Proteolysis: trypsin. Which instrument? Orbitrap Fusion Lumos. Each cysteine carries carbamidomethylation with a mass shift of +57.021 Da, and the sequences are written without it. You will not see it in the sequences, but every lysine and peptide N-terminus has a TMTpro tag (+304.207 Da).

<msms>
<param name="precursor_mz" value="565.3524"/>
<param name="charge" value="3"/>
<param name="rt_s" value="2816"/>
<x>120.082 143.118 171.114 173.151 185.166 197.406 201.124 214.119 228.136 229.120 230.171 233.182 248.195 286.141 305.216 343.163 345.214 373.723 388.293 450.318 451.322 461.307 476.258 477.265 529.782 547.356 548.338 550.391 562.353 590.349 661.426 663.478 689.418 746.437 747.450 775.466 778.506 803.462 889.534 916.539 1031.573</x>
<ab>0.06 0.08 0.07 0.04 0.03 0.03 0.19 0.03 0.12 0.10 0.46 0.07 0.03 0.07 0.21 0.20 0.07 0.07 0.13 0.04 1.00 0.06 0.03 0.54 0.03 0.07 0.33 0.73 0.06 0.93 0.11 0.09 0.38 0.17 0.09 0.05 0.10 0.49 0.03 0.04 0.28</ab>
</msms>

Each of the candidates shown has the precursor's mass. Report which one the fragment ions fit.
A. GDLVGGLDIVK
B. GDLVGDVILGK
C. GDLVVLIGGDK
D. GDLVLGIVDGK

Candidate A. b and y ions matched in the spectrum: 11 for A, 5 for B, 4 for C and 4 for D.

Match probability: 99%
Peak identities:
451.322 → y(1)
590.349 → b(3)
550.391 → y(2)
477.265 → b(2)
803.462 → b(6)
689.418 → b(4)
1031.573 → b(8)
305.216 → tag ion
343.163 → int(GGLD)
201.124 → int(DL-CO)
746.437 → b(5)
228.136 → int(GGL)
661.426 → a(4)
778.506 → y(4)
229.120 → int(DL)
663.478 → y(3)
143.118 → int(GL-CO)
286.141 → int(GLD)
171.114 → int(GL)
562.353 → a(3)
775.466 → a(6)
916.539 → b(7)
214.119 → int(VGG)